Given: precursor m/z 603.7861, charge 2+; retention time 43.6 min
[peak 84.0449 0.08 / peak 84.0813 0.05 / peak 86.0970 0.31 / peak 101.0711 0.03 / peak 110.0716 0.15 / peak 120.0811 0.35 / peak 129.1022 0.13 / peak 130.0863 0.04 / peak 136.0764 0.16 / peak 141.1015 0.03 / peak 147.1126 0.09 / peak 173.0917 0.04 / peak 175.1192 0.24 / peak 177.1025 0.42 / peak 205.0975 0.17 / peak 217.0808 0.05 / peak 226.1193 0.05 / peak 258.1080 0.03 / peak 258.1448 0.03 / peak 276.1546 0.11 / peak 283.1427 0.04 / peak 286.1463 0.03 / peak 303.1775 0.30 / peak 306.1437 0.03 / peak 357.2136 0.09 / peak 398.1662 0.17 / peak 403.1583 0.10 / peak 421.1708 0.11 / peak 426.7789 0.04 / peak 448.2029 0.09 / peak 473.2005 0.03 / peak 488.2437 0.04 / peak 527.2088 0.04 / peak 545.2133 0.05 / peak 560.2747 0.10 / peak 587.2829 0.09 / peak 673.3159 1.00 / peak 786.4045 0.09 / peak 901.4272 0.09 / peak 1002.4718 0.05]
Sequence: GFTDIPQGDEK - 99%
Mods: none; Molecular formula: C52H79N13O20; Theoretical neutral mass: 1205.5564 Da; Error: +1.0 ppm; Measured neutral mass: 1205.558 Da; Order not fixed by the main ion series: G1-F2, P6-Q7, G8-D9
Peaks accounted for: 147.11 y1, 276.15 y2, 448.20 y4, 673.32 y6, 786.40 y7, 901.43 y8, 1002.47 y9, 205.10 b2, 306.14 b3, 421.17 b4, 129.10 y1-H2O, 130.09 y1-NH3, 258.14 y2-H2O, 403.16 b4-H2O, 177.10 a2, 217.08 int. TD, 226.12 int. PQ, 398.17 int. PQGD, 527.21 int. PQGDE, 84.04 Imm-E-H2O, 84.08 Imm-K-NH3, 86.10 Imm-L/I, 101.07 Imm-Q, 120.08 Imm-F

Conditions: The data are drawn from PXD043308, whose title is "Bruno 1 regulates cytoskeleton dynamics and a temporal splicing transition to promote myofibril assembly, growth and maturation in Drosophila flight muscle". The specimen is from Drosophila melanogaster. The sample: material: flight muscle. The enzyme used for digestion was trypsin. Instrument = Q Exactive HF; fragmentation = HCD.